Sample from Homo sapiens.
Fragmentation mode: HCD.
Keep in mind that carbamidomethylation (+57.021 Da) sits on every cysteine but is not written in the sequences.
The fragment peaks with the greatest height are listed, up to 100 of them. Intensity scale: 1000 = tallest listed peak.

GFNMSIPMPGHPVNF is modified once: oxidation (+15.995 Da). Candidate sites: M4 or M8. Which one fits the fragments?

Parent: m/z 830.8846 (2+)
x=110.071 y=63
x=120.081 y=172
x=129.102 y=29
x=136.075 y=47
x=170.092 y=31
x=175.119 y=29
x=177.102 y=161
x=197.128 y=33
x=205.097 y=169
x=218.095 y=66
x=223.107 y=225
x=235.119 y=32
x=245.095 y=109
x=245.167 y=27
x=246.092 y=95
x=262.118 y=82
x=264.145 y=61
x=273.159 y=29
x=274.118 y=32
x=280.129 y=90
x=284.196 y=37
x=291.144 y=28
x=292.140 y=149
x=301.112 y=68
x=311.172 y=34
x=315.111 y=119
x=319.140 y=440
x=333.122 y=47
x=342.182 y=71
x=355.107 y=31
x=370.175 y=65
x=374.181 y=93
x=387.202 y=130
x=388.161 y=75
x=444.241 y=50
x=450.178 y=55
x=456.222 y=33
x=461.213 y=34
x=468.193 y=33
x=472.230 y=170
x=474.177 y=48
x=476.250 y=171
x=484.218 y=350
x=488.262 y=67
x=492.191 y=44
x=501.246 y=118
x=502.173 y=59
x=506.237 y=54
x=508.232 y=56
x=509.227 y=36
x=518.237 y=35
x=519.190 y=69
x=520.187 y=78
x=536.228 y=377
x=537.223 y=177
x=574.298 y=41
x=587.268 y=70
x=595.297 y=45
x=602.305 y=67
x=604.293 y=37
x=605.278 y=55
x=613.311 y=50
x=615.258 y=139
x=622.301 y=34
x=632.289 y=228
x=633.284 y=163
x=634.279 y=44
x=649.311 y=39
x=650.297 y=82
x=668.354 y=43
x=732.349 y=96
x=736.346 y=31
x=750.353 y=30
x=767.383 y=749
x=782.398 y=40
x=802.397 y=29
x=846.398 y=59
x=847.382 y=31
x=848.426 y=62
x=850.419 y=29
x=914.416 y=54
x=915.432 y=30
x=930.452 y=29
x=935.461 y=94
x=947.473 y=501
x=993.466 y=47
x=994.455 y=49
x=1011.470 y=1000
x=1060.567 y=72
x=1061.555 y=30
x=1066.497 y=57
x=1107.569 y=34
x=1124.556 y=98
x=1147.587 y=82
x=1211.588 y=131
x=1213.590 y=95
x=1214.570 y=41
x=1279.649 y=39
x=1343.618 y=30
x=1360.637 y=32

The peptide is GFNMSIPM(ox)PGHPVNF, with the modification on M8. y9 at 1011.470, y10 at 1124.556 and y11 at 1211.588 will fit M8 but will not fit M4.

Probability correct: 0.99
Labelled peaks: y2 +NF 280.129 | y4 +PV 476.250 | y5 +H 613.311 | y7 +PG 767.383 | y8 +M(ox) 914.416 | y9 +P 1011.470 | y9^2 506.237 | y10 +I 1124.556 | y11 +S 1211.588 | b2 +GF 205.097 | b3 +N 319.140 | b4 +M 450.178 | b6 +SI 650.297 | y2-H2O 262.118 | y7-NH3 750.353 | y8-CH4SO 850.419 | y9-CH4SO 947.473 | y11-CH4SO 1147.587 | b5-NH3 520.187 | b6-H2O 632.289 | a2 177.102 | a3 291.144 | a6 622.301 | int PV 197.128 | int NM-CO 218.095 | int HP 235.119 | int PM(ox) 245.095 | int NM 246.092 | int PGH 292.140 | int PVN 311.172 | int NMS-H2O 315.111 | int NMS 333.122 | int PGHPV 488.262 | int PM(ox)PGH 536.228 | int PGHPVN 602.305 | int PM(ox)PGHP 633.284 | H immonium 110.071 | F immonium 120.081